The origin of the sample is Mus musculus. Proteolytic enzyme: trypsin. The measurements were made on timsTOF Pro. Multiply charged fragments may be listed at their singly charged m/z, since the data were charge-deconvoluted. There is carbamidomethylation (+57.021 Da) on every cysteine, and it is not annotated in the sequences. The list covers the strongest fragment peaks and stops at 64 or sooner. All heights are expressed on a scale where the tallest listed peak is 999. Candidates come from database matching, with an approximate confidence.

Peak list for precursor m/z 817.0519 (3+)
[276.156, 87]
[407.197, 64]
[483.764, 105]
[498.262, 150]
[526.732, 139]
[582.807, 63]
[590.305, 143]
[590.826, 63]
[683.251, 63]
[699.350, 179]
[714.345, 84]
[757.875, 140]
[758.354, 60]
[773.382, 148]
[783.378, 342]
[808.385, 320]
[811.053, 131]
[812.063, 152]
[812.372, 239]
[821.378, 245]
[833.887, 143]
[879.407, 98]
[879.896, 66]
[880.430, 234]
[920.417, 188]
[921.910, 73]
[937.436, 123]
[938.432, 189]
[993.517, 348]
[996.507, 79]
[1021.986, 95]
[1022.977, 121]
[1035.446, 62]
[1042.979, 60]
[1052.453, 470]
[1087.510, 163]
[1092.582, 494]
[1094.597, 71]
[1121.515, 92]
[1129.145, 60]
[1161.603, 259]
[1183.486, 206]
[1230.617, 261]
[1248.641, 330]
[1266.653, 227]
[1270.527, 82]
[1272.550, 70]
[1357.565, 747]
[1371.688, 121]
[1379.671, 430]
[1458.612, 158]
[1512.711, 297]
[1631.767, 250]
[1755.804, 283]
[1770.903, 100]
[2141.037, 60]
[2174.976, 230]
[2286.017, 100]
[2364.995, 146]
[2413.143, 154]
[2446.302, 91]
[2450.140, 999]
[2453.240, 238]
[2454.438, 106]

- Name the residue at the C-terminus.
  Lysine, symbol K.

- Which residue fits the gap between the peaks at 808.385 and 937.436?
  The gap amounts to 129.051; the matching residue is glutamate (E) at residue mass 129.043.

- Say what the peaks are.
  276.16: y2+
407.20: y3+
808.39: y6+
937.44: y7+
1052.45: y8+
526.73: y8++
1183.49: y9+
1270.53: y10+
1357.57: y11+
833.89: y14++
783.38: b7+
880.43: b8+
993.52: b9+
1092.58: b10+
590.31: b11++
1266.65: b12+
699.35: b13++
1512.71: b14+
821.38: b15++
1755.80: b16+
921.91: b17++
1021.99: b18++
1087.51: b19++
920.42: y7-NH3+
1035.45: y8-NH3+
1042.98: y18-H2O++
1161.60: b11-H2O+
1248.64: b12-H2O+
1379.67: b13-H2O+
812.37: b15-H2O++
2286.02: b20-NH3+
811.05: precursor-H2O+++

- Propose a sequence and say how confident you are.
  FAQEHVAPLVSSMDENSK(+72.02)MEK
Match confidence: 0.90